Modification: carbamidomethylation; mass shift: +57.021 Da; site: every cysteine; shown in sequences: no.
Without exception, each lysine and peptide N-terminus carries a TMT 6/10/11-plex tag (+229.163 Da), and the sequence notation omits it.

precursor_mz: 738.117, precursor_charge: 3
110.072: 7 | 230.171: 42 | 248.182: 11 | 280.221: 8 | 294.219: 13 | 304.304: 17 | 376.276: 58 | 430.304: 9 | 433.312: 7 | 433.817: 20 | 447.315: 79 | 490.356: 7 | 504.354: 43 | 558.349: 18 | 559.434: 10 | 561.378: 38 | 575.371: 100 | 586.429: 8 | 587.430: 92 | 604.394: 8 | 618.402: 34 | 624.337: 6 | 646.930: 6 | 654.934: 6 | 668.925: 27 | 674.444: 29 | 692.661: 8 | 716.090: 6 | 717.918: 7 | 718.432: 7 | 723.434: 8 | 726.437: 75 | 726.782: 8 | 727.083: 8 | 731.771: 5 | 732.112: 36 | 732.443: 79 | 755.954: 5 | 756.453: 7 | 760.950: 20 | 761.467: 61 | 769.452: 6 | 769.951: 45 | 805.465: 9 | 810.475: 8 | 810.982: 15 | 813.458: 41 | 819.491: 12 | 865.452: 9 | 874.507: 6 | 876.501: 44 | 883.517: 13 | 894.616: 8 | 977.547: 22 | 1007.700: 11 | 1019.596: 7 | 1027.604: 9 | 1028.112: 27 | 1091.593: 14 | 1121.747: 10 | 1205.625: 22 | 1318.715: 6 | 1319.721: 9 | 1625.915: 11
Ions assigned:
376.276	y1 +K
447.315	y2 +A
575.371	y3 +Q
674.444	y4 +V
761.467	y5 +S
876.501	y6 +D
977.547	y7 +T
1091.593	y8 +N
1205.625	y9 +N
1318.715	y10 +L
1625.915	y13 +PPL
813.458	y13++
587.430	b1 +K
294.219	b1++
894.616	b4 +PPL
1007.700	b5 +L
504.354	b5++
1121.747	b6 +N
561.378	b6++
618.402	b7++ +N
668.925	b8++ +T
726.437	b9++ +D
769.951	b10++ +S
819.491	b11++ +V
883.517	b12++ +Q
558.349	y3-NH3
717.918	b9-NH3++
760.950	b10-H2O++
810.475	b11-H2O++
810.982	b11-NH3++
874.507	b12-H2O++
559.434	a1
732.112	parent-H2O+++
732.443	parent-NH3+++
230.171	whole tag
1319.721	y10 M+1
Proposed peptide: KPPLLNNTDSVQAK
P(correct): 99%
PTMs: only the fixed ones
Calculated mass: 2211.3196 Da
Bonds covered: 11 of 13
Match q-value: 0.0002
Protein match: Poly [ADP-ribose] polymerase 1 (Parp1, P27008)
Residues: 748-761
Organism: Rattus norvegicus
Neutral mass: 2211.329 Da

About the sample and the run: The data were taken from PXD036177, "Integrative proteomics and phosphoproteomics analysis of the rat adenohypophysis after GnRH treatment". The sample derives from Rattus norvegicus. Conditions of this sample: material: adenohypophysis; multiplexed conditions: negative control and GnRH (gonadorelin) treated. Proteolysis was carried out with trypsin. Which instrument and fragmentation? Q Exactive HF and HCD.